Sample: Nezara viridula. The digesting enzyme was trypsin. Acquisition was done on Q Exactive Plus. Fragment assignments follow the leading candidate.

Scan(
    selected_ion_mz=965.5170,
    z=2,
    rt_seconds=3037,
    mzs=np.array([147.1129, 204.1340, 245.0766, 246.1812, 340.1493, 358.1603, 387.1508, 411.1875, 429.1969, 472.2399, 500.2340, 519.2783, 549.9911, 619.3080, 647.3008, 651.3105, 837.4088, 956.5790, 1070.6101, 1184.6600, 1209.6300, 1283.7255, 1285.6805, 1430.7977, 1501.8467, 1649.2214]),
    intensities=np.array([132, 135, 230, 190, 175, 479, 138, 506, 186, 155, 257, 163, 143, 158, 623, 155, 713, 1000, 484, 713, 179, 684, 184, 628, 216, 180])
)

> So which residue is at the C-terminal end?
Lysine (K)

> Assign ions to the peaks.
y1 = 147.1129, b2 = 245.0766, y2 = 246.1812, b3-H2O = 340.1493, b3 = 358.1603, b4-H2O = 411.1875, b4 = 429.1969, a5 = 472.2399, b5 = 500.2340, a6 = 619.3080, b6 = 647.3008, y10 = 956.5790, y11 = 1070.6101, y12 = 1184.6600, y13 = 1283.7255, y14 = 1430.7977, y15 = 1501.8467

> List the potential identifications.
EDIAAFVNNPLTGSAALVK 0.99

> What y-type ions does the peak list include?
y1, y2, y10, y11, y12, y13, y14 and y15.

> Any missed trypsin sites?
No site was missed.

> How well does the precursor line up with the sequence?
The deviation from the calculated m/z of 965.5176 is -0.7 ppm.

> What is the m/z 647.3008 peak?
m/z 647.3008 is due to b6, that is, the first 6 residues (EDIAAF), charge 1+.